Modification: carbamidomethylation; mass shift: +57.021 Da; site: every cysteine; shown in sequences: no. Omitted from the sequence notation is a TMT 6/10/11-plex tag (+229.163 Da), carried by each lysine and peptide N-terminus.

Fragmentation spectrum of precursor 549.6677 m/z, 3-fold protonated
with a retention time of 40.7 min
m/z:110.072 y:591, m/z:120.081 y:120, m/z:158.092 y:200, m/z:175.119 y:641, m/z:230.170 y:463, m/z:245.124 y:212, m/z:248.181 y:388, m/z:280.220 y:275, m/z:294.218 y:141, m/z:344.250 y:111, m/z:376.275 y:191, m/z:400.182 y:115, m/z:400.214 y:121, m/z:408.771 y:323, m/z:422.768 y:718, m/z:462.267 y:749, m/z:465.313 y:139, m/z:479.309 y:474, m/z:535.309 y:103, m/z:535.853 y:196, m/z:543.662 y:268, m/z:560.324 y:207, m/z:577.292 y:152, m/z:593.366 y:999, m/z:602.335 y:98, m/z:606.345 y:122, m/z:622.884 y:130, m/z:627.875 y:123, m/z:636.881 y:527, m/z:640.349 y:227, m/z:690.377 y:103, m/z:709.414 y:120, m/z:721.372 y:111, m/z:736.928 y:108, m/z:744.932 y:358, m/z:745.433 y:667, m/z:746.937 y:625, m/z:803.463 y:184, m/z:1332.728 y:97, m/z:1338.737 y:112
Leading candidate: KQELIDSISR [0.99]
Precursor error: +2.7 ppm; Bond coverage: 7 of 9; Protein's organism: Rattus norvegicus; Order not shown by the fragments: Q2-E3, I8-S9
Labelled peaks: 175.119 (y1); 462.267 (y4); 577.292 (y5); 690.377 (y6); 803.463 (y7); 294.218 (b1(2+)); 422.768 (b3(2+)); 479.309 (b4(2+)); 535.853 (b5(2+)); 593.366 (b6(2+)); 636.881 (b7(2+)); 158.092 (y1-17); 245.124 (y2-17); 627.875 (b7-18(2+)); 543.662 (parent-18(3+)); 230.170 (whole tag)

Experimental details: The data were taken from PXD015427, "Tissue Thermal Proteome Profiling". The sample comes from Rattus norvegicus. The digesting enzyme was trypsin. MS/MS on Q Exactive, fragmentation by HCD.